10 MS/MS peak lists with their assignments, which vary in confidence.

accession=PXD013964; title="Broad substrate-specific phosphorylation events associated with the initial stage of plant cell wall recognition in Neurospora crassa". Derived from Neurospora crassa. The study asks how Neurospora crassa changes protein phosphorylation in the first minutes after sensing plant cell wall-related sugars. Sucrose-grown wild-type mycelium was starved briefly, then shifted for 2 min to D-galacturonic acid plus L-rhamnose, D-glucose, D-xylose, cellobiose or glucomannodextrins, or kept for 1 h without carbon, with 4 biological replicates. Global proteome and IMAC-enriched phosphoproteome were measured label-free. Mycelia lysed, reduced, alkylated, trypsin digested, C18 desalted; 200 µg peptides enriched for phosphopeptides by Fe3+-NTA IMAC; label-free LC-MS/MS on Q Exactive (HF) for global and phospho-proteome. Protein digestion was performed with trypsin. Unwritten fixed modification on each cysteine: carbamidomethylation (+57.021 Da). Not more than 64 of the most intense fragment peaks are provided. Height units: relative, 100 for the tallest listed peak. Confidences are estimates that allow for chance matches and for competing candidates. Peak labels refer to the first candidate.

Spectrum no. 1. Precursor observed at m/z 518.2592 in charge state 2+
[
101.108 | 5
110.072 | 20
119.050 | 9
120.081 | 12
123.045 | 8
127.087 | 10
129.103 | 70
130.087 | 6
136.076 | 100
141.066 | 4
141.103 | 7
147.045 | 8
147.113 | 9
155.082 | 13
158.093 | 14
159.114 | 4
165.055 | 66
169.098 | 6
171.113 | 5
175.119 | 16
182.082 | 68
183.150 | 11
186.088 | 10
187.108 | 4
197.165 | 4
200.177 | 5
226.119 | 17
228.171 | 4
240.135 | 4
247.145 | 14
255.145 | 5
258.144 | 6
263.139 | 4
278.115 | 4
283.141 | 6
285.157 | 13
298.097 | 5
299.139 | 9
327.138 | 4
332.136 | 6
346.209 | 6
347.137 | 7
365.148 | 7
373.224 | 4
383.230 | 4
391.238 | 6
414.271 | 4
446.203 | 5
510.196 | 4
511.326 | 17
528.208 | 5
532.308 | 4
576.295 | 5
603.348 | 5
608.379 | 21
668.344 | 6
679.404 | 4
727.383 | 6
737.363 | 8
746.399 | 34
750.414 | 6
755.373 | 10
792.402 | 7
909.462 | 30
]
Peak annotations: 101.108: a1 | 136.076: imm. Y | 182.082: y1 | 200.177: a2 | 228.171: b2 | 263.139: y2-H2O | 278.115: int. YGG | 365.148: int. YGGS | 373.224: b3-H2O | 391.238: b3 | 668.344: b6 | 727.383: a7 | 737.363: b7-H2O | 755.373: b7
Candidates, best first: {"KVYYGGSVY": "99%"}

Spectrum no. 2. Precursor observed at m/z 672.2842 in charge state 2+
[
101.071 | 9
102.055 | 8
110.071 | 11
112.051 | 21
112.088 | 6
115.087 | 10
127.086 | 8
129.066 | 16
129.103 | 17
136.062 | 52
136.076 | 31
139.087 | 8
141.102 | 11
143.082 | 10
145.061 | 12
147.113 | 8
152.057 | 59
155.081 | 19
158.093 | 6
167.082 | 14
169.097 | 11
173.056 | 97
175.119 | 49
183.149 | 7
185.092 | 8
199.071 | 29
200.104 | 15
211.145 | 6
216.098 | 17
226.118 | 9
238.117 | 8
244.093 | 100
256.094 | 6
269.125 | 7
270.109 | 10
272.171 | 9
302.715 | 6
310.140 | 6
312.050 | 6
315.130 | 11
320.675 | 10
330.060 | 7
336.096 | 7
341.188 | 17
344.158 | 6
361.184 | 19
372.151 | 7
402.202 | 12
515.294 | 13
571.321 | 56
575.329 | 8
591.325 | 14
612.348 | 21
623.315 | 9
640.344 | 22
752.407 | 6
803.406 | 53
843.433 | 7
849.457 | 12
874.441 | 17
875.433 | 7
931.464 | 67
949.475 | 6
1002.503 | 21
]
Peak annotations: 101.071: int. GA-CO | 102.055: imm. E | 112.088: imm. R-NH3 | 115.087: int. AA-CO | 129.066: int. GA | 136.076: imm. Y | 143.082: int. AA | 145.061: a2 | 158.093: y1-NH3 | 173.056: b2 | 175.119: y1 | 183.149: int. PL-CO | 200.104: int. GAA | 211.145: int. PL | 216.098: a3 | 244.093: b3 | 315.130: b4 | 320.675: y6-H3PO4²⁺ | 344.158: y3-NH3 | 361.184: y3 | 372.151: b5 | 402.202: y7-H3PO4²⁺ | 571.321: y5 | 640.344: y6-H3PO4 | 803.406: y7-H3PO4 | 874.441: y8-H3PO4 | 931.464: y9-H3PO4 | 1002.503: y10-H3PO4
Candidates, best first: {"DGAAGAYS(ph)PLGER": "99%"}

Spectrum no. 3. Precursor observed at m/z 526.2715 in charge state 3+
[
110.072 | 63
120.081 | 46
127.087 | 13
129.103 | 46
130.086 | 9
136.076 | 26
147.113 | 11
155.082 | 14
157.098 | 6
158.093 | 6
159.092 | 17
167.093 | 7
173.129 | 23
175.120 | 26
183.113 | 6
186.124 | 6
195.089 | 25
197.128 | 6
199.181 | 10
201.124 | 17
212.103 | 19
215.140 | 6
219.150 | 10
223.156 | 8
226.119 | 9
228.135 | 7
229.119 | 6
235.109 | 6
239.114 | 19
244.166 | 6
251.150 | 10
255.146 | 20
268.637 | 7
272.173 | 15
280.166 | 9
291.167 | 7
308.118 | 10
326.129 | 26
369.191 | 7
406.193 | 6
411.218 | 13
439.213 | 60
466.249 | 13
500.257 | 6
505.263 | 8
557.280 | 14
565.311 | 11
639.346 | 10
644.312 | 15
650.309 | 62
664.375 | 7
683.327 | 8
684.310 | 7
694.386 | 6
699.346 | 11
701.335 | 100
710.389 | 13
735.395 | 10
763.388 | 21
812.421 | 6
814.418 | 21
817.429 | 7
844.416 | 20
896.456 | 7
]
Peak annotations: 110.072: imm. H | 158.093: y1-NH3 | 167.093: a2 | 175.120: y1 | 195.089: b2 | 212.103: int. PN | 228.135: int. NL | 255.146: y2-NH3 | 268.637: b5²⁺ | 272.173: y2 | 308.118: b3-H2O | 326.129: b3 | 369.191: y3-NH3 | 411.218: a4 | 439.213: b4 | 500.257: y4 | 557.280: y5 | 644.312: y6 | 650.309: b6 | 683.327: y7-H2O | 684.310: y7-NH3 | 701.335: y7 | 735.395: a7 | 763.388: b7 | 814.418: y8
Candidates, best first: {"HGMIPNLLGSGNNPR": "99%"}

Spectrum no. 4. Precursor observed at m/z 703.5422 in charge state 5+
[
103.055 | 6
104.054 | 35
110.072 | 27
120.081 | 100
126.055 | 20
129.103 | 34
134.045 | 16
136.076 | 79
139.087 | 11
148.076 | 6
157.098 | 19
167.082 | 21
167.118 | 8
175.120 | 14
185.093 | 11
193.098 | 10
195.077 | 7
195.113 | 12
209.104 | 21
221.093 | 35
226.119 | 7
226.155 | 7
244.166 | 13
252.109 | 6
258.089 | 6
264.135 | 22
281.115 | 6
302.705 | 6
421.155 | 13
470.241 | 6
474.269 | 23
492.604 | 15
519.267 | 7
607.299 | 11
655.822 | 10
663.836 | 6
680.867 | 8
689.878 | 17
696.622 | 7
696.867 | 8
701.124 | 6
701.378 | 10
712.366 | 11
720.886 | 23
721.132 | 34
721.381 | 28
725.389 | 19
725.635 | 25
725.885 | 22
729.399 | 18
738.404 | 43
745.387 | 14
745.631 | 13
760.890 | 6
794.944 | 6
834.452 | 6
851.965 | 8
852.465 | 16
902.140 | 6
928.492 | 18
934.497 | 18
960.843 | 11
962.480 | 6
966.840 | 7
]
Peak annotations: 104.054: imm. M | 110.072: imm. H | 136.076: imm. Y | 175.120: y1 | 193.098: a2 | 221.093: b2 | 421.155: b4-H3PO4 | 474.269: y4 | 492.604: y14³⁺ | 680.867: y13-H2O²⁺ | 689.878: y13²⁺ | 729.399: y14-H2O²⁺ | 738.404: y14²⁺ | 794.944: y15²⁺ | 834.452: y8-H2O | 851.965: y16²⁺ | 852.465: y8 | 902.140: y26³⁺ | 934.497: y27³⁺ | 966.840: y28³⁺
Candidates, best first: {"YGMS(ph)PPPSATGSRPAHHNLPPVSSRPPPSPTTR": "70%", "YGMSPPPS(ph)ATGSRPAHHNLPPVSSRPPPSPTTR": "5%", "YGMSPPPSATGS(ph)RPAHHNLPPVSSRPPPSPTTR": "5%"}
Same sequence; the site is what is uncertain.

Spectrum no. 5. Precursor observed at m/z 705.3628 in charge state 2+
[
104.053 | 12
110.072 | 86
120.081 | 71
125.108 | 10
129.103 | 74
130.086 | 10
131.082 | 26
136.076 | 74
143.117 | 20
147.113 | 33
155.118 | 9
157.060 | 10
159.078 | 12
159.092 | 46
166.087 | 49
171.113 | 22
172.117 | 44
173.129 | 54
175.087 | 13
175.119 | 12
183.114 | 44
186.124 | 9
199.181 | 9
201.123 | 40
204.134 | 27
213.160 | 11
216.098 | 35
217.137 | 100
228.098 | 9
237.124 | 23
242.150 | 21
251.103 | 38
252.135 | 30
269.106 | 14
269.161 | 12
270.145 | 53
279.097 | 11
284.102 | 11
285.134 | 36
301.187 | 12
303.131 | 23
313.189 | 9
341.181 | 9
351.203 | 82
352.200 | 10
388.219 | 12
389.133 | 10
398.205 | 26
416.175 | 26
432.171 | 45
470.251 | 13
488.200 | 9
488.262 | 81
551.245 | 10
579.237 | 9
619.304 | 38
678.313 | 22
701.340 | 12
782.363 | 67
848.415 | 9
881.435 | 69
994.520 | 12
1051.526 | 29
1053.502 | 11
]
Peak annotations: 104.053: imm. M | 110.072: imm. H | 120.081: imm. F | 129.103: y1-H2O | 130.086: y1-NH3 | 131.082: int. SA-CO | 136.076: imm. Y | 143.117: int. GL-CO | 147.113: y1 | 159.078: int. SA | 171.113: int. GL | 173.129: a2 | 183.114: b2-H2O | 186.124: y2-H2O | 201.123: b2 | 204.134: y2 | 213.160: int. LV | 216.098: int. SAG | 242.150: int. AGL | 269.106: int. MH | 270.145: b3-H2O | 285.134: int. HF | 303.131: int. SSAG | 341.181: b4-H2O | 351.203: y3 | 398.205: b5-H2O | 416.175: int. MHF | 432.171: int. YMH | 470.251: y4-H2O | 488.262: y4 | 579.237: int. YMHF | 619.304: y5 | 782.363: y6 | 881.435: y7 | 994.520: y8
Candidates, best first: {"LSSAGLVYMHFGK": "99%"}

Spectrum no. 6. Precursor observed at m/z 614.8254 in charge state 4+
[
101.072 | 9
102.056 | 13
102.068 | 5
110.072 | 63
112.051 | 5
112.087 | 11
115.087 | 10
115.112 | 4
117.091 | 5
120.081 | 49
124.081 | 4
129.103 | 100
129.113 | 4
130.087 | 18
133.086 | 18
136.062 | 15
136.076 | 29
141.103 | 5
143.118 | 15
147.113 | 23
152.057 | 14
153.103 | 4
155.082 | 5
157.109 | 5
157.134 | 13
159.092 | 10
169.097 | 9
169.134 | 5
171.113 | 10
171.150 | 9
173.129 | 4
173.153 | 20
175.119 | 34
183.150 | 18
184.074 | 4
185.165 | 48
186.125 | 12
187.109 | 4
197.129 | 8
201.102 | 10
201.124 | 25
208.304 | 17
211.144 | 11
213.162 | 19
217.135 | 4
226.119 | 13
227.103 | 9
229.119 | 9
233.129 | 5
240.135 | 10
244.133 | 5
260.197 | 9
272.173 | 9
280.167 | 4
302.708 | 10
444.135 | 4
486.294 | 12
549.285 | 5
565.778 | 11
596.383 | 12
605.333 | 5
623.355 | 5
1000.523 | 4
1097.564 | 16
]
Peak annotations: 102.056: imm. E | 110.072: imm. H | 129.103: y1-H2O | 130.087: y1-NH3 | 136.076: imm. Y | 147.113: y1 | 185.165: a2 | 213.162: b2 | 260.197: y2 | 486.294: y4 | 549.285: y9²⁺ | 605.333: y5-H2O | 623.355: y5 | 1000.523: y8 | 1097.564: y9
Candidates, best first: {"LVVEGKT(ph)PVDKIPYVDHPELK": "90%"}

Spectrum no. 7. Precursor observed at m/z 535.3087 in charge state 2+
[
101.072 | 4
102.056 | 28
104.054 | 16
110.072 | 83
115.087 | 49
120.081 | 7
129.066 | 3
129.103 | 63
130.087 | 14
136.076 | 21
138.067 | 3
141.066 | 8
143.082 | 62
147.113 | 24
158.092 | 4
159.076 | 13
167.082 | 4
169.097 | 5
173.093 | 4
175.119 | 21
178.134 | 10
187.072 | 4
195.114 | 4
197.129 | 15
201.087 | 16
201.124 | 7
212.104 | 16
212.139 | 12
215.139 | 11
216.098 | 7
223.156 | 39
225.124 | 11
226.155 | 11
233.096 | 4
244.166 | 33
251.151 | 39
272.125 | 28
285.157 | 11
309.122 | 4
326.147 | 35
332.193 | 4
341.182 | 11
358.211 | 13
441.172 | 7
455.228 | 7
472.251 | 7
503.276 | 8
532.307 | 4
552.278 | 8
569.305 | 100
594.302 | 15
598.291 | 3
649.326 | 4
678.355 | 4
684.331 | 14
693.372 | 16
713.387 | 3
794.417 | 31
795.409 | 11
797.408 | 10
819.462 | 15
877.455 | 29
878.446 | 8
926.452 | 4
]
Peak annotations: 101.072: imm. Q | 110.072: imm. H | 129.103: y1-H2O | 130.087: y1-NH3 | 147.113: y1 | 223.156: a2 | 251.151: b2 | 532.307: y5 | 678.355: b7-H2O | 819.462: y8
Candidates, best first: {"HLSTVASQVK": "90%"}

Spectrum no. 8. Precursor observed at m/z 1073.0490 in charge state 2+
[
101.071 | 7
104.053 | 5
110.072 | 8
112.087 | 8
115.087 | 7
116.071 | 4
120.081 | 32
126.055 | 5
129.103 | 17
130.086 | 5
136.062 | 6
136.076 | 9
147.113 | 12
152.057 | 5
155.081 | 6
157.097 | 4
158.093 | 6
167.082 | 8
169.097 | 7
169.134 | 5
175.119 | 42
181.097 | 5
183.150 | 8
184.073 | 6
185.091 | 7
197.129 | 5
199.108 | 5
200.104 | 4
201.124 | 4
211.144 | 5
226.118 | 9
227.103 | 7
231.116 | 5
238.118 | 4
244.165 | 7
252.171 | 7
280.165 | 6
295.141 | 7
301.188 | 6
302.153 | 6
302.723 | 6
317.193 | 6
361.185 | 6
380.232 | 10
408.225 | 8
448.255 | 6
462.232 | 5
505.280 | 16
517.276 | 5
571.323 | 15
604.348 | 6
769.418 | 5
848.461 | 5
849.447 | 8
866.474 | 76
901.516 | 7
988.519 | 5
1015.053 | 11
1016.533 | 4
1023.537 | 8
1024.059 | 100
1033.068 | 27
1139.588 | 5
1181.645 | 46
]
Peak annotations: 101.071: imm. Q | 104.053: imm. M | 112.087: imm. R-NH3 | 158.093: y1-NH3 | 175.119: y1 | 183.150: int. PI-CO | 201.124: int. SI | 211.144: int. PI | 231.116: b2 | 302.153: b3 | 361.185: y3 | 462.232: y4 | 769.418: y7 | 848.461: y8-H2O | 849.447: y8-NH3 | 866.474: y8 | 1024.059: parent-H3PO4²⁺ | 1181.645: b11-H3PO4
Candidates, best first: {"VMALNSIVRQS(ph)PPPITGER": "85%"}

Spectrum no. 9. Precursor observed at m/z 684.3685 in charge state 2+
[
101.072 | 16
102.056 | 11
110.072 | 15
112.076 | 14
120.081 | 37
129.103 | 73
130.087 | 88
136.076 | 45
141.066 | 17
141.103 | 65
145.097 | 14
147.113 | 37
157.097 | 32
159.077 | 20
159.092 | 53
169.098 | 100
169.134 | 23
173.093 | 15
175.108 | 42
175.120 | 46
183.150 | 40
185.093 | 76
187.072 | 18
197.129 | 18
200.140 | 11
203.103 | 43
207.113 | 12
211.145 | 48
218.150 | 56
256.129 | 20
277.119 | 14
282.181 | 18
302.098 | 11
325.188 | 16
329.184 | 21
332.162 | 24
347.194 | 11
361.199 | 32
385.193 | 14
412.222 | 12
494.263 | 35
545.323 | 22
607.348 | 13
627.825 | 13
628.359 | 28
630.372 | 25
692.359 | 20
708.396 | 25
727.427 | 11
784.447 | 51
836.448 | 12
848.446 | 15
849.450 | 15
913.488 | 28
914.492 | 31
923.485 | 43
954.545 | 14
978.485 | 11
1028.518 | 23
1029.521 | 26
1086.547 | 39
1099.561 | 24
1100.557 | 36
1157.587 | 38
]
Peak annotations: 101.072: imm. Q | 102.056: imm. E | 120.081: imm. F | 129.103: y1-H2O | 130.087: y1-NH3 | 136.076: imm. Y | 147.113: y1 | 183.150: a2 | 200.140: y2-H2O | 211.145: b2 | 218.150: y2 | 282.181: b3 | 329.184: y3-H2O | 332.162: int. PAY | 347.194: y3 | 494.263: y4 | 607.348: y5 | 627.825: y11²⁺ | 708.396: y6 | 836.448: y7 | 923.485: y8 | 1086.547: y9 | 1157.587: y10
Candidates, best first: {"LPAYSQTLFEAK": "90%"}

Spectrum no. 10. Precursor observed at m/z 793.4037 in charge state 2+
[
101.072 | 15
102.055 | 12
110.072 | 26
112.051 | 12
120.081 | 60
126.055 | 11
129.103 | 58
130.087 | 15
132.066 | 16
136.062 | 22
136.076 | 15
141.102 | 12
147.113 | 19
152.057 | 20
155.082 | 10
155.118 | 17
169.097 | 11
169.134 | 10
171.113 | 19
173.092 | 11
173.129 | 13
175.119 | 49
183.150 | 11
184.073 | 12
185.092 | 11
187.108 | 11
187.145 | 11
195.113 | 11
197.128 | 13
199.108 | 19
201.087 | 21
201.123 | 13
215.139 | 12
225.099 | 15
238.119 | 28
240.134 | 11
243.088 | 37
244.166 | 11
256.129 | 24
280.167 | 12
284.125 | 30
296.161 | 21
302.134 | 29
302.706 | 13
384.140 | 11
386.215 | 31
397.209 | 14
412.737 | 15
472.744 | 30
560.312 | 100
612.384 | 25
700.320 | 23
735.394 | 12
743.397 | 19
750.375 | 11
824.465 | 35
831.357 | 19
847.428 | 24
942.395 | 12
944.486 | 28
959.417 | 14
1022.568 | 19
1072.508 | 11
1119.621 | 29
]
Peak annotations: 169.097: b2-H2O | 175.119: y1 | 187.108: b2 | 256.129: b3-H3PO4 | 296.161: int. PPT | 386.215: y3 | 412.737: y7²⁺ | 560.312: y10²⁺ | 612.384: y5 | 824.465: y7 | 1022.568: y9 | 1119.621: y10
Candidates, best first: {"VSS(ph)IPPTPDLIPNR": "85%", "VS(ph)SIPPTPDLIPNR": "10%"}
Same sequence; the site is what is uncertain.